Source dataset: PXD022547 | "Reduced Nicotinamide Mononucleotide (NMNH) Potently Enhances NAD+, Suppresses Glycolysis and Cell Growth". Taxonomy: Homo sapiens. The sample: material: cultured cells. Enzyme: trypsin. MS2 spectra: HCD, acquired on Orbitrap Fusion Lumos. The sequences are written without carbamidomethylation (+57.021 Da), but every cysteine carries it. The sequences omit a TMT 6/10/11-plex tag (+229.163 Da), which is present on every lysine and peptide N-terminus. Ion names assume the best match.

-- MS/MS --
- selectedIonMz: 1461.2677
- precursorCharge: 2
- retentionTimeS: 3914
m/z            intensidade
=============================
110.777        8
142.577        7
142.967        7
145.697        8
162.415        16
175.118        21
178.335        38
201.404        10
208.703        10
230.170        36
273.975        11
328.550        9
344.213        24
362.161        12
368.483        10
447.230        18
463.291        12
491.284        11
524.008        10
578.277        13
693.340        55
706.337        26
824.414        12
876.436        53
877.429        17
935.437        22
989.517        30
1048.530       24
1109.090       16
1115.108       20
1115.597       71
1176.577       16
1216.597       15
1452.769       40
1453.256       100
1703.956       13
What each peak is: 175.118 y1 +R, 447.230 y4 +GTN, 578.277 y5 +M, 706.337 y6 +Q, 876.436 y8 +GL, 989.517 y9 +I, 1115.108 y18^2+, 344.213 b1 +N, 491.284 b2 +F, 693.340 b4 +SD, 935.437 b6 +NQ, 1048.530 b7 +L, 1176.577 b8 +Q, 463.291 a2, 1452.769 prec-NH3^2+, 230.170 intact tag
Rank 1: NFSDNQLQEGKNVIGLQMGTNR (near certain)
Formula: C118[13C]8H207N35[15N]2O40S | Precursor mass error: -0.8 ppm | Matched intensity: 51% | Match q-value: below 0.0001 | Protein: Transgelin-2 (TAGLN2, P37802) | Organism: Homo sapiens | Observed mass: 2920.521 Da